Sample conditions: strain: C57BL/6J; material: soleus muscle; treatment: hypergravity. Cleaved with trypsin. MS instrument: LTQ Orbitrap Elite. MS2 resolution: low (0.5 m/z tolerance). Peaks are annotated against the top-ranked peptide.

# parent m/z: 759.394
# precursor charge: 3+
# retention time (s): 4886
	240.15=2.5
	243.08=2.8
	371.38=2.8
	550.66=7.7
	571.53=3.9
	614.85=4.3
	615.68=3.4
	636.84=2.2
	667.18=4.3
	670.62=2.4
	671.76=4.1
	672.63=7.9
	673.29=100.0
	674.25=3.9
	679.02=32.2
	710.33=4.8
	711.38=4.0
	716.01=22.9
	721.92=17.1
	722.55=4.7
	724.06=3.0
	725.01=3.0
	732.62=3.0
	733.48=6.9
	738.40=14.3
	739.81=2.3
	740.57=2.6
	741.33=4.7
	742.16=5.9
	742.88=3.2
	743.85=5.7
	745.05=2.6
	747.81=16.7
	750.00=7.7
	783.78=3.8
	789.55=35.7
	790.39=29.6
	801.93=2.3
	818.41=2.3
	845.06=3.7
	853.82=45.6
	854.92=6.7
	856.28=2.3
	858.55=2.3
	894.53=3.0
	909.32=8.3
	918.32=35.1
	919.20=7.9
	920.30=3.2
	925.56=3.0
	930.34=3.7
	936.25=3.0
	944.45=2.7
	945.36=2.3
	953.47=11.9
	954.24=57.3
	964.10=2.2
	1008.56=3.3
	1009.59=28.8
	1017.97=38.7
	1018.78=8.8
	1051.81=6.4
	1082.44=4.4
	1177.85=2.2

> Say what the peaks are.
243.08 (b2), 371.38 (b3), 614.85 (y9++), 679.02 (y16+++ or y10++), 721.92 (y17+++), 738.40 (b7-H2O), 789.55 (y12++), 853.82 (y13++), 909.32 (y14-H2O++ or y14-NH3++), 918.32 (y14++), 953.47 (y15++), 1017.97 (y16++)

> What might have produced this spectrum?
LEQAEKGYEEWLLNEIRR
Match confidence: firm, 99%
Not ruled out: nothing close